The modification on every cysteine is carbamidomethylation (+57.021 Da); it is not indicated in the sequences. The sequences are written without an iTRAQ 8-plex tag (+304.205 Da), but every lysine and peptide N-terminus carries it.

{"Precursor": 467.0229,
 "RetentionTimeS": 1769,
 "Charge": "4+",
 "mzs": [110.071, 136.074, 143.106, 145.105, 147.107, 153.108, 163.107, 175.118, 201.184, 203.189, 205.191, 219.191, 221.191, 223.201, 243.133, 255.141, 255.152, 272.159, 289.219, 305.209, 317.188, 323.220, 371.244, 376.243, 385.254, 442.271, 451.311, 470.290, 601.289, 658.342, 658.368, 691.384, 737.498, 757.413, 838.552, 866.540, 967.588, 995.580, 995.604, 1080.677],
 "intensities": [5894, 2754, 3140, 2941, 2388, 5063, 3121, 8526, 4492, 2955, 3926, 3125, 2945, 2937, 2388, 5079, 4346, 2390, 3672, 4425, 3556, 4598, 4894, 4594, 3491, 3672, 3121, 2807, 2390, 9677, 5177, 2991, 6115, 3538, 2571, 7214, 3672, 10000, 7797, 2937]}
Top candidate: KEELVSGELPR (90%)
Chemical formula: C68[13C]14H141N21[15N]2O25; Precursor mass error: -13.6 ppm; Intensity explained: 36%; Bond coverage: 7 of 10; Species: Felis catus; Order taken from the database: S6-E8, L9-P10
Labelled peaks: {"175.118": "y1", "255.141": "y2-NH3", "305.209": "cleaved tag", "385.254": "y3", "658.342": "y6", "737.498": "b1", "757.413": "y7", "838.552": "a2", "866.540": "b2", "967.588": "a3", "995.604": "b3"}

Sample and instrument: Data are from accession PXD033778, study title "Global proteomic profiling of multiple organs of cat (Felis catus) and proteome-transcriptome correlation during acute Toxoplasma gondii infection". Sample origin: Felis catus. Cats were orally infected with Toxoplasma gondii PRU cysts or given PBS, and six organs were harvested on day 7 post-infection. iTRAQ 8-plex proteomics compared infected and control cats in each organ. Recorded for this sample: time: 7 days post-infection. Digested with trypsin. Note that the instrument was TripleTOF 5600.